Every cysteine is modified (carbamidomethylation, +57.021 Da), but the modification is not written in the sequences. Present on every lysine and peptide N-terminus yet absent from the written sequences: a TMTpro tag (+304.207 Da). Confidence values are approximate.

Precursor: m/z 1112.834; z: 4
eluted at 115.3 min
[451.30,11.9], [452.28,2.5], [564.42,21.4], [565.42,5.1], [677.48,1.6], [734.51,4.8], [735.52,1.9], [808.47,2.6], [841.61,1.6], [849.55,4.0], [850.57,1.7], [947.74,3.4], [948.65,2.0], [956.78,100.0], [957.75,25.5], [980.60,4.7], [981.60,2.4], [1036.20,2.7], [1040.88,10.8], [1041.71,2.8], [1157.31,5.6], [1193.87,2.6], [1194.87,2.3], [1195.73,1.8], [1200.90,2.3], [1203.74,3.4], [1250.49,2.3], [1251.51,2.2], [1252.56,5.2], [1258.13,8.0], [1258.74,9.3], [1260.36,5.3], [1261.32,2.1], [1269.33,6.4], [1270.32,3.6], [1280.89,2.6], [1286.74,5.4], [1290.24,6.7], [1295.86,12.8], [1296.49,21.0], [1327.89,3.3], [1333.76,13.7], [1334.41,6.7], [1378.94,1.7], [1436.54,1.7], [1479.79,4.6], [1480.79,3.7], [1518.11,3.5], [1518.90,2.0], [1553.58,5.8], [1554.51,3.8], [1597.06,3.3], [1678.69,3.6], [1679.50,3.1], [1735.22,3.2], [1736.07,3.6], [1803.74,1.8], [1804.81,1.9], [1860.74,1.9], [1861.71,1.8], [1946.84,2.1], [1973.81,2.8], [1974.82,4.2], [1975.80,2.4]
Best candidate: GDFLASLENDIKPAFGTNQEDYASYIMN[Deamidated]GIIK
Estimated confidence: 0.95
Mods: deamidation on N28
Calculated mass: 4447.3079 Da
Matched intensity: 48%
From protein: Vesicle-fusing ATPase (NSF, P46459)
Position in protein: 478-509
Protein's organism: Homo sapiens
Observed mass: 4447.307 Da
Fragment matches:
[451.30,11.9] [y1], [452.28,2.5] [y1 iso1], [564.42,21.4] [y2], [565.42,5.1] [y2 iso1], [677.48,1.6] [y3], [734.51,4.8] [y4], [735.52,1.9] [y4 iso1], [808.47,2.6] [b5], [841.61,1.6] [?], [849.55,4.0] [y5], [850.57,1.7] [y5 iso1], [947.74,3.4] [?], [948.65,2.0] [?], [956.78,100.0] [b12^2], [957.75,25.5] [?], [980.60,4.7] [y6], [981.60,2.4] [y6 iso1], [1036.20,2.7] [?], [1040.88,10.8] [b14^2], [1041.71,2.8] [?], [1157.31,5.6] [?], [1193.87,2.6] [?], [1194.87,2.3] [?], [1195.73,1.8] [?], [1200.90,2.3] [?], [1203.74,3.4] [?], [1250.49,2.3] [?], [1251.51,2.2] [?], [1252.56,5.2] [?], [1258.13,8.0] [?], [1258.74,9.3] [?], [1260.36,5.3] [?], [1261.32,2.1] [?], [1269.33,6.4] [y20^2], [1270.32,3.6] [?], [1280.89,2.6] [?], [1286.74,5.4] [?], [1290.24,6.7] [?], [1295.86,12.8] [?], [1296.49,21.0] [?], [1327.89,3.3] [?], [1333.76,13.7] [?], [1334.41,6.7] [?], [1378.94,1.7] [?], [1436.54,1.7] [?], [1479.79,4.6] [b11], [1480.79,3.7] [b11 iso1], [1518.11,3.5] [?], [1518.90,2.0] [?], [1553.58,5.8] [b23^2], [1554.51,3.8] [?], [1597.06,3.3] [b24^2], [1678.69,3.6] [?], [1679.50,3.1] [?], [1735.22,3.2] [?], [1736.07,3.6] [?], [1803.74,1.8] [?], [1804.81,1.9] [?], [1860.74,1.9] [?], [1861.71,1.8] [?], [1946.84,2.1] [?], [1973.81,2.8] [?], [1974.82,4.2] [?], [1975.80,2.4] [?]

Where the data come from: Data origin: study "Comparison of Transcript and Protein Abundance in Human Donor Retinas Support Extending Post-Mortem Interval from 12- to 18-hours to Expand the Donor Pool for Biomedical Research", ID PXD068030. Sampled organism(s): Homo sapiens. Enzyme: trypsin. Precursors were fragmented using CID; instrument: Orbitrap Eclipse. MS2 resolution: low (0.5 m/z tolerance).